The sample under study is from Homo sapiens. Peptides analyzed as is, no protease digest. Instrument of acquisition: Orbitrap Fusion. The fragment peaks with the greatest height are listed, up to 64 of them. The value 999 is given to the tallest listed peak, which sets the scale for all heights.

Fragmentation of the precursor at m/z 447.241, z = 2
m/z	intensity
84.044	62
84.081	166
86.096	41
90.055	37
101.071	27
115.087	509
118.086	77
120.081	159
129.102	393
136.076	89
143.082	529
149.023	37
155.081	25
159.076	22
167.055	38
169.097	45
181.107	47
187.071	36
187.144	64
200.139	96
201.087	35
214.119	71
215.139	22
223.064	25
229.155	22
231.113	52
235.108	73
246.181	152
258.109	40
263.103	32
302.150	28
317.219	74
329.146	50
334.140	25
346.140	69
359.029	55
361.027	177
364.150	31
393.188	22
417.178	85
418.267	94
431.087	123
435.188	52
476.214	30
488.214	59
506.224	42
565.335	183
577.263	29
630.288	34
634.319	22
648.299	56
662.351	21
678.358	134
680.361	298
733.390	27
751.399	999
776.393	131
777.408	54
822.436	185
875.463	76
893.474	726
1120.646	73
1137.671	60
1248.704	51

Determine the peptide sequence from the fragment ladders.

Converting the precursor at m/z 447.241 (2+) to neutral mass gives 892.467 Da.

y ions: C-terminus first, starting mass water plus a proton (19.018):
y1 118.086: +99.068 = V
y2 246.181: +128.095 = K
y3 317.219: +71.038 = A
y4 418.267: +101.048 = T
y5 565.335: +147.068 = F
y6 680.361: +115.026 = D
y7 751.399: +71.038 = A
y8 822.436: +71.037 = A
The whole peptide (MH+) lies 71.04 above the last y ion, matching A

For the b series, read from the N-terminus and start from a proton (1.007):
b2 143.082: +142.075 = maybe A + A
b3 214.119: +71.037 = A
b4 329.146: +115.027 = D
b5 476.214: +147.068 = F
b6 577.263: +101.049 = T
b7 648.299: +71.036 = A
b8 776.393: +128.094 = K
From the last b ion to the whole peptide (MH+ - H2O): 99.07 = V

Peptide matched to the spectrum: AAADFTAKV, computed mass 892.465 Da.

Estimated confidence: high, 99%
Peak assignments:
* 84.081 = immonium K-NH3
* 115.087 = a(2)
* 118.086 = y(1)
* 120.081 = immonium F
* 143.082 = b(2)
* 159.076 = internal AD-CO
* 187.071 = internal AD
* 200.139 = internal AK
* 214.119 = b(3)
* 229.155 = y(2)-NH3
* 235.108 = internal DF-CO
* 246.181 = y(2)
* 258.109 = internal AAD
* 263.103 = internal DF
* 317.219 = y(3)
* 329.146 = b(4)
* 334.140 = internal ADF
* 346.140 = internal DFT-H2O
* 364.150 = internal DFT
* 418.267 = y(4)
* 435.188 = internal ADFT
* 476.214 = b(5)
* 565.335 = y(5)
* 577.263 = b(6)
* 630.288 = b(7)-H2O
* 648.299 = b(7)
* 662.351 = y(6)-H2O
* 680.361 = y(6)
* 733.390 = y(7)-H2O
* 751.399 = y(7)
* 776.393 = b(8)
* 822.436 = y(8)
* 893.474 = parent